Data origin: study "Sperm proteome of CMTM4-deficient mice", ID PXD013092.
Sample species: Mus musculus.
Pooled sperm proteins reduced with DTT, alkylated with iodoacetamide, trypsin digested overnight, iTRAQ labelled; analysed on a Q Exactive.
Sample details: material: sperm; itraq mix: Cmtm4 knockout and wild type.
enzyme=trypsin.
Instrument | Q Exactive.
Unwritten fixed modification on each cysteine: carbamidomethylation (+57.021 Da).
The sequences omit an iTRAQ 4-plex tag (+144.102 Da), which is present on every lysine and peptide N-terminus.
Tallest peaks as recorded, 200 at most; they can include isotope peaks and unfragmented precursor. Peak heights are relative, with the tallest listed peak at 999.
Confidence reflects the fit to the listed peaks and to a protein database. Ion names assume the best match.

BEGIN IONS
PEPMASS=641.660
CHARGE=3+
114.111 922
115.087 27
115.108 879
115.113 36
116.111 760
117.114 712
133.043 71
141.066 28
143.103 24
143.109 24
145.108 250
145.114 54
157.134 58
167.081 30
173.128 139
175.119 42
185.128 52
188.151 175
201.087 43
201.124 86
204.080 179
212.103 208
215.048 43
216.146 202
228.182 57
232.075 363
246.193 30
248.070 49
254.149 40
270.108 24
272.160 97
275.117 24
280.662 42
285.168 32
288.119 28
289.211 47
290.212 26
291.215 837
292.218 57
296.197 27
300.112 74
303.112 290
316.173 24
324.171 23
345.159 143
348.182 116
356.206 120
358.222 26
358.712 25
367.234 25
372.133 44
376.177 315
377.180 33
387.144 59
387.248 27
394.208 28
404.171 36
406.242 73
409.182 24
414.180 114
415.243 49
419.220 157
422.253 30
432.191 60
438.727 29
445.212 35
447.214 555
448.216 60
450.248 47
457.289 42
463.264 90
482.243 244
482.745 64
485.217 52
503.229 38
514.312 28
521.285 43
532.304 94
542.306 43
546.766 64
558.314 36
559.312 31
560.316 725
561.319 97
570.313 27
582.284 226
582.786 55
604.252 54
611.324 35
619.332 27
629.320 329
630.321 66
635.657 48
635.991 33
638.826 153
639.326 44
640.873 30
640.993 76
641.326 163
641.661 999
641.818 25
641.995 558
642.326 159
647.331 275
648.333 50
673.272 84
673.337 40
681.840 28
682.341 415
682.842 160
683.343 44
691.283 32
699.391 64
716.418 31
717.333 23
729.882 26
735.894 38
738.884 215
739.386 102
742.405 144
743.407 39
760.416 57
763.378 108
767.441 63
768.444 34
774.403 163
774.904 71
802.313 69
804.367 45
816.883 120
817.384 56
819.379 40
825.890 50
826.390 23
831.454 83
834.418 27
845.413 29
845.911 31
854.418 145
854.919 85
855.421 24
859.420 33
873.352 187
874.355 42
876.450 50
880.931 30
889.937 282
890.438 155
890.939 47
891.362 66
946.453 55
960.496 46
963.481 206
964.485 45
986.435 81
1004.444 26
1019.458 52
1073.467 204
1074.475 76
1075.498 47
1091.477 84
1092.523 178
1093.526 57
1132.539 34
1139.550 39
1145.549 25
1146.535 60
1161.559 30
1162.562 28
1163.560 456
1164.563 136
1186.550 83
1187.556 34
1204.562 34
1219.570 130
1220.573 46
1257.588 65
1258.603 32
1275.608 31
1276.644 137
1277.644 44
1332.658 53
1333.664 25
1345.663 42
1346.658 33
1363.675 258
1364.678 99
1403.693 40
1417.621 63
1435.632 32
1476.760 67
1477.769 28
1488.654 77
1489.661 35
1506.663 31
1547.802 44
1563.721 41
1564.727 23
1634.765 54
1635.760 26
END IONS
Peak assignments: y1 +K at 291.22; y2 +D at 406.24; y3 +G at 463.26; y4 +P at 560.32; y4(2+) at 280.66; y5 +R at 716.42; y5(2+) at 358.71; y6 +C at 876.45; y6(2+) at 438.73; y7 +S at 963.48; y7(2+) at 482.24; y8 +E at 1092.52; y8(2+) at 546.77; y9 +A at 1163.56; y9(2+) at 582.28; y10 +I at 1276.64; y10(2+) at 638.83; y12 +LS at 1476.76; y12(2+) at 738.88; y13 +A at 1547.80; y13(2+) at 774.40; y14(2+) +C at 854.42; b1 +A at 216.15; b2 +C at 376.18; b3 +A at 447.21; b5 +LS at 647.33; b6 +I at 760.42; b7 +A at 831.45; b8 +E at 960.50; b14(2+) at 816.88; y4-H2O at 542.31; y5-NH3 at 699.39; y6-NH3 at 859.42; y7-NH3 at 946.45; y8-NH3 at 1075.50; y9-H2O at 1145.55; y9-NH3 at 1146.54; y12-H2O(2+) at 729.88; y14-H2O(2+) at 845.41; b5-H2O at 629.32; b6-H2O at 742.41; a1 at 188.15; a2 at 348.18; a3 at 419.22; a5 at 619.33; p-H2O(3+) at 635.66; p(3+) at 641.66; AL-CO internal at 157.13; LS-CO internal at 173.13; AL internal at 185.13; AE internal at 201.09; LS internal at 201.12; CA-CO internal at 204.08; CA internal at 232.08; SC internal at 248.07; ALS-H2O internal at 254.15; PGD internal at 270.11; ALS internal at 272.16; AES internal at 288.12; CAL internal at 345.16; SCR internal at 404.17; CALS internal at 432.19; immonium C(cam) at 133.04; cleaved tag at 145.11; reporter at 114.11; reporter at 115.11; reporter at 115.11; reporter at 116.11; reporter at 117.11; y1 M+1 at 292.22; b2 M+1 at 377.18; b3 M+1 at 448.22; y7(2+) M+1 at 482.75; y4 M+1 at 561.32; y9(2+) M+1 at 582.79; b5-H2O M+1 at 630.32; p-H2O(3+) M+1 at 635.99; y10(2+) M+1 at 639.33; p(3+) M+1 at 642.00; p(3+) M+2 at 642.33; b5 M+1 at 648.33; y12(2+) M+1 at 739.39; b6-H2O M+1 at 743.41; y13(2+) M+1 at 774.90; b14(2+) M+1 at 817.38; y14-H2O(2+) M+1 at 845.91; y14(2+) M+1 at 854.92; y14(2+) M+2 at 855.42; y7 M+1 at 964.49; y8 M+1 at 1093.53; y9 M+1 at 1164.56; y10 M+1 at 1277.64; y12 M+1 at 1477.77
Best hit: ACALSIAESCRPGDK
Assignment confidence: firm
Elemental formula: C73[13C]6H135N23[15N]2O26S2 | Bond coverage: 13 of 14 | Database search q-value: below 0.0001 | Source protein: Succinate dehydrogenase [ubiquinone] flavoprotein subunit, mitochondrial (Sdha, Q8K2B3) | Observed mass: 1921.958 Da